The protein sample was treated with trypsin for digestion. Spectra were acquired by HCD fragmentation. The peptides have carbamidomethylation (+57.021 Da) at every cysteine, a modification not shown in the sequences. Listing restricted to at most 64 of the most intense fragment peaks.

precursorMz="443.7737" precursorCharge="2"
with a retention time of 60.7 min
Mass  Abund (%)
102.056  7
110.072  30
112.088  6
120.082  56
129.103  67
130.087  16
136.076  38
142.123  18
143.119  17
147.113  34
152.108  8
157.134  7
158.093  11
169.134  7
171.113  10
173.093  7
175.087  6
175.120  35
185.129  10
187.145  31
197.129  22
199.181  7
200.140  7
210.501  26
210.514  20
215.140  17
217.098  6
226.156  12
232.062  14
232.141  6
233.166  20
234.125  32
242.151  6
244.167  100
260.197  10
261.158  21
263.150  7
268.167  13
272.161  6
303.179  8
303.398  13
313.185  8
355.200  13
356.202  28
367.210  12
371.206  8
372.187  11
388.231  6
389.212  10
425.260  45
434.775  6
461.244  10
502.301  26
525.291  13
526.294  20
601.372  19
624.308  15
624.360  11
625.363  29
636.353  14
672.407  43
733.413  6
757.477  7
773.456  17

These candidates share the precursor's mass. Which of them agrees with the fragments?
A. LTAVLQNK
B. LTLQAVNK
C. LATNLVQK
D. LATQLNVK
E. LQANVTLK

Best fit: A

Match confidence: firm
Fragment ions: 129.103 y1-H2O | 130.087 y1-NH3 | 147.113 y1 | 187.145 a2 | 197.129 b2-H2O | 215.140 b2 | 261.158 y2 | 268.167 b3-H2O | 272.161 internal TAV | 371.206 y3-H2O | 372.187 y3-NH3 | 389.212 y3 | 502.301 y4 | 601.372 y5 | 672.407 y6 | 773.456 y7